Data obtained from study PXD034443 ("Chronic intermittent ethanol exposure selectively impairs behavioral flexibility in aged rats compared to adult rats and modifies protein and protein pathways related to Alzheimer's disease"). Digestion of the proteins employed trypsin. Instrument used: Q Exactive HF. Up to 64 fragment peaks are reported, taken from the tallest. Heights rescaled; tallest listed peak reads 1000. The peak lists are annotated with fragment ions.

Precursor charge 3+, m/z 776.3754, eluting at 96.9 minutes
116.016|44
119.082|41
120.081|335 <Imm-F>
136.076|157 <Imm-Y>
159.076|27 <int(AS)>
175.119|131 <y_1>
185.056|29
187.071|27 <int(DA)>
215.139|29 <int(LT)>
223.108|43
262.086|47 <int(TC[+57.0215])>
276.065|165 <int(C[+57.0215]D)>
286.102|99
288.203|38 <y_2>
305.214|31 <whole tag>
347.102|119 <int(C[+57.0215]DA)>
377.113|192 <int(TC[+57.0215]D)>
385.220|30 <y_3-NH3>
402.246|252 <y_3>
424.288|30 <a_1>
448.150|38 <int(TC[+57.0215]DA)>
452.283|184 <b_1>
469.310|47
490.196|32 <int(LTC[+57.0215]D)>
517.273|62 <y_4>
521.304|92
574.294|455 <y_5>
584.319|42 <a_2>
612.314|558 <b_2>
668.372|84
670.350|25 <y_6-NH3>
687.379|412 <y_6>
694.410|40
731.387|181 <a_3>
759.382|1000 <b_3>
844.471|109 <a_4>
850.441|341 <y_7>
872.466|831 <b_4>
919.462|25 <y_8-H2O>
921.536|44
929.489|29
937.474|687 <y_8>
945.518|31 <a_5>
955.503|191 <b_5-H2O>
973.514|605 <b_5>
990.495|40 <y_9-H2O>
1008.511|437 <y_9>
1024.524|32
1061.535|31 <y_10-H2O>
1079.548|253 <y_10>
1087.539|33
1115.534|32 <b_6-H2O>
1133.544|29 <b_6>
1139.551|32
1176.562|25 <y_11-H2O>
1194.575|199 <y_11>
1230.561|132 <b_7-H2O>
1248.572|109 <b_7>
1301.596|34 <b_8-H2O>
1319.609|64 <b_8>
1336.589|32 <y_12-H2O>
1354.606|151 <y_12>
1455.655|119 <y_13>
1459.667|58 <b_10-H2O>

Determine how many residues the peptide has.
17 residues in total.

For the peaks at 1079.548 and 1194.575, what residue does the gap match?
The spacing comes out at 115.027. That corresponds to aspartate (D), residue mass 115.027.

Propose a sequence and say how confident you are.
1. [+304.2071]-FC[+57.0215]FLTC[+57.0215]DAASYLGDNLR, 99%

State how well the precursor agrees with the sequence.
The error is -0.1 ppm, given a calculated m/z of 776.3755.

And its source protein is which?
FRY microtubule binding protein (Fry, A0A096MKB4), residues 2761 to 2777.

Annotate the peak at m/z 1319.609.
The identity of the m/z 1319.609 peak is b_8: the first 8 residues (FCFLTCDA), charge 1+.